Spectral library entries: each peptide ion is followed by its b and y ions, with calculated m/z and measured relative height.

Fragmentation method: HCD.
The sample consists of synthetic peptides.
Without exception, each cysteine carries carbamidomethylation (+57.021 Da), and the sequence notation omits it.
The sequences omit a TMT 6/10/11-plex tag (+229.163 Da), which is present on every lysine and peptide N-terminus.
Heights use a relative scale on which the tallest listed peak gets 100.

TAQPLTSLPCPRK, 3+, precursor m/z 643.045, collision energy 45
315.218 ... 2 = y3 2+
331.218 ... 31 = b1
376.276 ... 47 = y1
402.255 ... 42 = b2
443.760 ... 9 = y5 2+
500.302 ... 3 = y6 2+
530.314 ... 100 = b3
543.818 ... 2 = y7 2+
594.342 ... 2 = y8 2+
627.366 ... 4 = b4
629.430 ... 6 = y3
650.884 ... 4 = y9 2+
699.410 ... 10 = y10 2+
740.450 ... 10 = b5
789.460 ... 3 = y4
841.498 ... 7 = b6
886.513 ... 31 = y5
928.530 ... 6 = b7
999.597 ... 5 = y6
1086.629 ... 8 = y7
1187.677 ... 11 = y8
1300.761 ... 6 = y9
1397.814 ... 18 = y10

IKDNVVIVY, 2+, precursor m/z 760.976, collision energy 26
281.150 ... 3 = y2
465.295 ... 2 = b4 2+
514.829 ... 12 = b5 2+
564.363 ... 51 = b6 2+
620.905 ... 100 = b7 2+
670.439 ... 81 = b8 2+
815.539 ... 2 = b3
1028.651 ... 3 = b5
1127.719 ... 6 = b6
1240.803 ... 4 = b7

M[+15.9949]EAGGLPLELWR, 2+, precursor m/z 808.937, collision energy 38
175.119 ... 100 = y1
361.198 ... 21 = y2
377.206 ... 14 = b1
474.282 ... 65 = y3
506.248 ... 12 = b2
577.285 ... 4 = b3
603.325 ... 9 = y4
634.307 ... 4 = b4
691.328 ... 17 = b5
804.412 ... 40 = b6
813.462 ... 50 = y6
926.546 ... 8 = y7
983.567 ... 12 = y8
1040.589 ... 29 = y9
1111.626 ... 42 = y10
1143.592 ... 7 = b9
1240.668 ... 38 = y11

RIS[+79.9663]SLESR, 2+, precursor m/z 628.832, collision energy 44
175.119 ... 46 = y1
262.151 ... 100 = y2
386.271 ... 29 = b1
391.194 ... 4 = y3
499.355 ... 3 = b2
504.278 ... 3 = y4
591.310 ... 8 = y5

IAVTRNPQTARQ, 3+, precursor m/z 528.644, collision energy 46
147.076 ... 37 = y1
303.178 ... 14 = y2
343.254 ... 42 = b1
350.690 ... 8 = y6 2+
374.215 ... 15 = y3
385.758 ... 37 = b5 2+
414.291 ... 100 = b2
442.779 ... 43 = b6 2+
475.262 ... 40 = y4
491.306 ... 9 = b7 2+
513.360 ... 85 = b3
555.335 ... 28 = b8 2+
603.321 ... 19 = y5
605.859 ... 25 = b9 2+
614.407 ... 24 = b4
621.339 ... 15 = y11 2+
641.377 ... 23 = b10 2+
700.374 ... 65 = y6
814.417 ... 22 = y7

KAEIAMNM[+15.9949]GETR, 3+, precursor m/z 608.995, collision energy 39
175.119 ... 33 = y1
276.167 ... 79 = y2
294.218 ... 13 = b1 2+
329.736 ... 10 = b2 2+
394.258 ... 100 = b3 2+
405.209 ... 3 = y3
450.800 ... 39 = b4 2+
462.231 ... 14 = y4
486.318 ... 67 = b5 2+
551.838 ... 35 = b6 2+
608.860 ... 45 = b7 2+
658.465 ... 1 = b2
682.378 ... 1 = b8 2+
710.888 ... 3 = b9 2+
723.309 ... 2 = y6
775.410 ... 2 = b10 2+
787.508 ... 6 = b3
825.933 ... 2 = b11 2+
854.349 ... 1 = y7
900.592 ... 3 = b4
925.387 ... 2 = y8
971.629 ... 4 = b5
1102.669 ... 2 = b6
1216.712 ... 1 = b7

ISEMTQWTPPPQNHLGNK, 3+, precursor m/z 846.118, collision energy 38
343.254 ... 64 = b1
376.276 ... 69 = y1
399.245 ... 9 = y5 2+
430.286 ... 20 = b2
456.267 ... 10 = y6 2+
490.319 ... 19 = y2
547.340 ... 100 = y3
559.329 ... 58 = b3
568.822 ... 36 = y8 2+
617.349 ... 100 = y9 2+
660.424 ... 57 = y4
665.875 ... 49 = y10 2+
690.369 ... 52 = b4
791.417 ... 51 = b5
797.483 ... 29 = y5
809.439 ... 10 = y12 2+
873.468 ... 5 = y13 2+
911.526 ... 12 = y6
919.476 ... 95 = b6
1039.585 ... 5 = y7
1105.555 ... 24 = b7
1136.637 ... 29 = y8
1206.603 ... 18 = b8
1233.690 ... 24 = y9
1330.743 ... 11 = y10

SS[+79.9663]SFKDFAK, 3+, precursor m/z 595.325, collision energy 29
317.202 ... 8 = b1
376.276 ... 55 = y1
447.313 ... 24 = y2
484.201 ... 19 = b2
533.837 ... 33 = y5 2+
538.283 ... 34 = b5 2+
594.381 ... 88 = y3
607.371 ... 30 = y6 2+
650.887 ... 100 = y7 2+
669.331 ... 18 = b7 2+
704.849 ... 12 = b8 2+
709.408 ... 24 = y4

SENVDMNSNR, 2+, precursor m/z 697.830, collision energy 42
175.119 ... 46 = y1
289.162 ... 9 = y2
317.202 ... 18 = b1
376.194 ... 10 = y3
446.245 ... 22 = b2
490.237 ... 10 = y4
560.288 ... 47 = b3
621.277 ... 89 = y5
659.356 ... 17 = b4
736.304 ... 12 = y6
774.383 ... 100 = b5
835.373 ... 7 = y7
905.424 ... 19 = b6
949.416 ... 11 = y8
1019.467 ... 9 = b7
1078.458 ... 6 = y9

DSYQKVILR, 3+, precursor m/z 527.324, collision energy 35
175.119 ... 100 = y1
288.203 ... 7 = y2
345.197 ... 22 = b1
401.287 ... 6 = y3
429.310 ... 2 = y5 2+
432.229 ... 9 = b2
493.340 ... 5 = y6 2+
500.355 ... 6 = y4
540.808 ... 79 = b5 2+
574.871 ... 6 = y7 2+
590.342 ... 94 = b6 2+
595.292 ... 12 = b3
618.387 ... 58 = y8 2+
646.884 ... 75 = b7 2+
703.426 ... 51 = b8 2+
723.351 ... 6 = b4
857.613 ... 1 = y5
1179.677 ... 1 = b6

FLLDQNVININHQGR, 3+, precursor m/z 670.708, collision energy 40
175.119 ... 9 = y1
232.140 ... 11 = y2
249.133 ... 4 = y4 2+
306.154 ... 2 = y5 2+
360.199 ... 15 = y3
362.696 ... 1 = y6 2+
377.239 ... 35 = b1
419.718 ... 2 = y7 2+
476.260 ... 1 = y8 2+
490.323 ... 84 = b2
497.258 ... 20 = y4
603.407 ... 69 = b3
611.301 ... 30 = y5
718.434 ... 100 = b4
724.385 ... 19 = y6
838.428 ... 57 = y7
846.492 ... 49 = b5
951.512 ... 42 = y8
960.535 ... 53 = b6
1050.580 ... 6 = y9
1059.604 ... 9 = b7
1164.623 ... 3 = y10
1286.731 ... 1 = b9

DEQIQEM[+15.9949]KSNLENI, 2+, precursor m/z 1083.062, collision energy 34
246.145 ... 3 = y2
345.197 ... 73 = b1
474.240 ... 60 = b2
602.298 ... 100 = b3
715.382 ... 60 = b4
738.892 ... 10 = b8 2+
782.416 ... 10 = y11 2+
839.430 ... 30 = b10 2+
843.441 ... 47 = b5
895.972 ... 20 = b11 2+
960.493 ... 30 = b12 2+
972.484 ... 50 = b6
1017.514 ... 23 = b13 2+
1046.604 ... 20 = y7
1119.519 ... 3 = b7
1193.640 ... 3 = y8
1322.682 ... 3 = y9
1450.741 ... 3 = y10

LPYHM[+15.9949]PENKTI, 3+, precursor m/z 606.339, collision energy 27
343.254 ... 5 = b1
370.718 ... 52 = b4 2+
444.236 ... 100 = b5 2+
465.777 ... 32 = y6 2+
539.294 ... 19 = y7 2+
557.284 ... 8 = b7 2+
590.407 ... 4 = y3
603.370 ... 16 = b3
607.824 ... 3 = y8 2+
614.305 ... 2 = b8 2+
704.450 ... 9 = y4
737.882 ... 2 = y10 2+
740.429 ... 15 = b4
833.493 ... 2 = y5
887.465 ... 8 = b5
930.546 ... 50 = y6
1077.581 ... 2 = y7

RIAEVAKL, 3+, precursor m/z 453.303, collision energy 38
132.102 ... 17 = y1
193.639 ... 25 = b1 2+
250.181 ... 4 = b2 2+
285.700 ... 11 = b3 2+
350.221 ... 100 = b4 2+
399.755 ... 24 = b5 2+
435.274 ... 27 = b6 2+
489.360 ... 80 = y2
560.397 ... 100 = y3
570.393 ... 7 = b3
613.903 ... 5 = b7 2+
659.465 ... 35 = y4
699.435 ... 27 = b4
788.508 ... 6 = y5
798.503 ... 10 = b5
859.545 ... 6 = y6
869.541 ... 19 = b6
972.629 ... 3 = y7